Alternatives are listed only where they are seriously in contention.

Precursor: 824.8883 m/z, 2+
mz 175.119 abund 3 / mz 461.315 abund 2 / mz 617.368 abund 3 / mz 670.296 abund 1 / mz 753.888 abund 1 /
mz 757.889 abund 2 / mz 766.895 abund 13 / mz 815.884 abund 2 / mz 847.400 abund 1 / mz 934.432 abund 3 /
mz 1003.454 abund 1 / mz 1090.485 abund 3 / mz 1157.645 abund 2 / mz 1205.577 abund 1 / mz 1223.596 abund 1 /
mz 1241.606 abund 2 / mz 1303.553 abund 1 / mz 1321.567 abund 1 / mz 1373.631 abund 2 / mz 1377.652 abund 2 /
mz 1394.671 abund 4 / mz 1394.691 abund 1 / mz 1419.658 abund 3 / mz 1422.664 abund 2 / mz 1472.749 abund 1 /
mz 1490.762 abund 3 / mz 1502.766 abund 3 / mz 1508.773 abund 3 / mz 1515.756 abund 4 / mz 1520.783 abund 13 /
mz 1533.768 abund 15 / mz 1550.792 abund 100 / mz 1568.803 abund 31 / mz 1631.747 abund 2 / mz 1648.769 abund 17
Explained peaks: 175.119 (y1), 847.400 (y11), 934.432 (y12), 461.315 (b1), 1003.454 (b7), 1090.485 (y14-H3PO4), 617.368 (b3-H3PO4), 815.884 (p-H2O^2+), 1648.769 (p)
Candidate peptides:
- [TMTpro]-RSS[Phospho]SGSGGGGATGAR (prob. 45%)
- [TMTpro]-RS[Phospho]SSGSGGGGATGAR (prob. 40%)
Positional isomers that this scan does not fully resolve.
Source protein: CUE domain containing 1 (Cuedc1, Q5PQP8); Location: 7-21; Protein's organism: Rattus norvegicus; Precursor neutral mass: 1647.762 Da

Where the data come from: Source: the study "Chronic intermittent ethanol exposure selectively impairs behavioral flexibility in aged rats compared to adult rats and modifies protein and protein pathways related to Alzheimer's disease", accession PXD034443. Organism(s): Rattus norvegicus. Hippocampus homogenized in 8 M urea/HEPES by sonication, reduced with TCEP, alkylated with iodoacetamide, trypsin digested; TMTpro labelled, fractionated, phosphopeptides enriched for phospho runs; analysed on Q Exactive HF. Experimental condition: material: hippocampus; time: aged (70 weeks old at start); extract: phosphopeptide enrichment; tmt mix: ethanol gavage and water gavage rats; fraction: 4. The sample was digested using trypsin. Tandem mass spectra were obtained on Q Exactive HF.